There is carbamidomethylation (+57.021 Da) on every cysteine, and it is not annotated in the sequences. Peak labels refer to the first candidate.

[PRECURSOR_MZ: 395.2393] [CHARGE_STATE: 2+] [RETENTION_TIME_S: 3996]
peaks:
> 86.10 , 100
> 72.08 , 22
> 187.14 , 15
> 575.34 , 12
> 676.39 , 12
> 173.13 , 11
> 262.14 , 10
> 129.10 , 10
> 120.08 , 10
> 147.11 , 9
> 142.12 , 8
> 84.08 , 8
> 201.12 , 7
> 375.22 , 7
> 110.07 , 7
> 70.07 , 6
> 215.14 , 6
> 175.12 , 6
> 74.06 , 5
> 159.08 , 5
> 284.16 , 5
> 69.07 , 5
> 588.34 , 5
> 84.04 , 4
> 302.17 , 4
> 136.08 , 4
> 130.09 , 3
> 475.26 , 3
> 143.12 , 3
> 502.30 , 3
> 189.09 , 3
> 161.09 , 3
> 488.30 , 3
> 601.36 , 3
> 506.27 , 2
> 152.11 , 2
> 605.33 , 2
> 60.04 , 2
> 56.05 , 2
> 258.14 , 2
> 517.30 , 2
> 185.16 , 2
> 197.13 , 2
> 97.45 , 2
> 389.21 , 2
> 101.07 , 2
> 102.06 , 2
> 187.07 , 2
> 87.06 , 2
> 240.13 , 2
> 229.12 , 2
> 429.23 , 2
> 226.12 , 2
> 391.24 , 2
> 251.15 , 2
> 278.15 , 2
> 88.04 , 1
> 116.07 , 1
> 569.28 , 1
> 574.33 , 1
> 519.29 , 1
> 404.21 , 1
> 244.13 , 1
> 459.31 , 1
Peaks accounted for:
147.11: y1+ +K
262.14: y2+ +D
375.22: y3+ +L
488.30: y4+ +L
575.34: y5+ +S
676.39: y6+ +T
215.14: b2+ +IT
302.17: b3+ +S
129.10: y1-H2O+
130.09: y1-NH3+
244.13: y2-H2O+
197.13: b2-H2O+
284.16: b3-H2O+
187.14: a2+
161.09: TS-CO internal
173.13: SL-CO internal
189.09: TS internal
201.12: SL internal
229.12: LD internal
429.23: SLLD internal
60.04: imm(S)
74.06: imm(T)
84.08: imm(K-NH3)
86.10: imm(L/I)
88.04: imm(D)
Match: ITSLLDK
Match confidence: confident
Bond coverage: 6 of 6 | Taxon: Mus musculus | Order taken from the database: none

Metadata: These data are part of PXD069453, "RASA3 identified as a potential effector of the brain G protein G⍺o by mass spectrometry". This one is from Mus musculus. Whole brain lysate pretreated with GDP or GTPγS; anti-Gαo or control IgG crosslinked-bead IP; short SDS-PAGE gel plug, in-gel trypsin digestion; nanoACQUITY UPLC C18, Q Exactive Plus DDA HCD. Sample details: material: whole brain lysate immunoprecipitate; treatment: control IgG IP; extract: gel plug in-gel tryptic digest. Digested with trypsin. Acquisition details: instrument Q Exactive Plus, fragmentation HCD.